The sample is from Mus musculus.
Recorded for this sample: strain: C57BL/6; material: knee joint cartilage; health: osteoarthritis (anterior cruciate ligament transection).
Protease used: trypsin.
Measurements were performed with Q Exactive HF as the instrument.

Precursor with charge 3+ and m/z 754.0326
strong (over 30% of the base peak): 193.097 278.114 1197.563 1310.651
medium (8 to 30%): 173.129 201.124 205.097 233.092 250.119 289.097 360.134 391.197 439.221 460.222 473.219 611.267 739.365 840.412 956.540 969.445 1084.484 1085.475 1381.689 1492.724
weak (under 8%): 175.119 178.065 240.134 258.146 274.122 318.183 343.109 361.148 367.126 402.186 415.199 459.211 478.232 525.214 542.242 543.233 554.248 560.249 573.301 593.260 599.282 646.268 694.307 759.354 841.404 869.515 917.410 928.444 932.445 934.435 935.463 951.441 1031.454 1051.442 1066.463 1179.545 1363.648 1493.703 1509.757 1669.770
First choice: [Carbamidomethyl]-YGISLC[Carbamidomethyl]QAILDETKGDYEK 0.70
Neutral mass: 2259.076 Da
Ion assignments: y3 (439.221), y4 (554.248), y5 (611.267), y6 (739.365), y7 (840.412), y8 (969.445), y9 (1084.484), y10 (1197.563), y10++ (599.282), y11 (1310.651), y12 (1381.689), y13 (1509.757), y14 (1669.770), y16++ (935.463), b2 (278.114), b3 (391.197), b4 (478.232), y2-H2O (258.146), y5-H2O (593.260), y8-H2O (951.441), y9-H2O (1066.463), y10-H2O (1179.545), y13-NH3 (1492.724), b4-H2O (460.222), b5-H2O (573.301), a1 (193.097), a2 (250.119), IS-CO internal (173.129), IS internal (201.124), LC[Carbamidomethyl] internal (274.122), C[Carbamidomethyl]Q internal (289.097), C[Carbamidomethyl]QA internal (360.134), LDET internal (459.211), LC[Carbamidomethyl]QA internal (473.219)